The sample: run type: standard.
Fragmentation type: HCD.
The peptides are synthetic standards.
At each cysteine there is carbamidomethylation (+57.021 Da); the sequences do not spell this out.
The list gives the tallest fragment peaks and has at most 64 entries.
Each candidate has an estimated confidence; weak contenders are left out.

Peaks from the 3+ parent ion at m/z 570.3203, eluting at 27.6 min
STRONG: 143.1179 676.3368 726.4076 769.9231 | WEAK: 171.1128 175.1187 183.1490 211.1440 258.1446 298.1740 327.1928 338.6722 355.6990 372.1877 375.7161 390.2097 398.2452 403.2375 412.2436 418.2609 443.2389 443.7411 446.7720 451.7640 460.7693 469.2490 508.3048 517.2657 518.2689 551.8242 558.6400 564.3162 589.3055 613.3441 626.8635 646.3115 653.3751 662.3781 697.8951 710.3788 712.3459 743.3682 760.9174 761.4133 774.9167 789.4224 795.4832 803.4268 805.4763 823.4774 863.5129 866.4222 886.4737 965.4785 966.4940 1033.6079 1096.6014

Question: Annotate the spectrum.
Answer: a(2) = 143.1179, b(2) = 171.1128, y(1) = 175.1187, int. PL-CO = 183.1490, int. PL = 211.1440, b(3) = 258.1446, int. PIS = 298.1740, y(6)++ = 338.6722, b(8)++ = 355.6990, y(3) = 390.2097, b(9)-H2O++ = 403.2375, b(9)++ = 412.2436, y(8)++ = 443.7411, b(10)-H2O++ = 451.7640, b(10)++ = 460.7693, b(11)-H2O++ = 508.3048, y(4) = 518.2689, b(12)-H2O++ = 551.8242, p-H2O+++ = 564.3162, y(5) = 589.3055, b(7) = 613.3441, y(11)++ = 626.8635, y(12)-H2O++ = 653.3751, y(12)++ = 662.3781, y(6) = 676.3368, y(13)++ = 697.8951, y(14)++ = 726.4076, y(15)-H2O++ = 760.9174, y(15)-NH3++ = 761.4133, y(15)++ = 769.9231, y(7) = 789.4224, a(9) = 795.4832, b(9) = 823.4774, y(8) = 886.4737, b(11) = 1033.6079, y(10) = 1096.6014

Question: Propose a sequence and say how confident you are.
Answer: GLSGAARPLPISAQSQR
Confidence: 0.99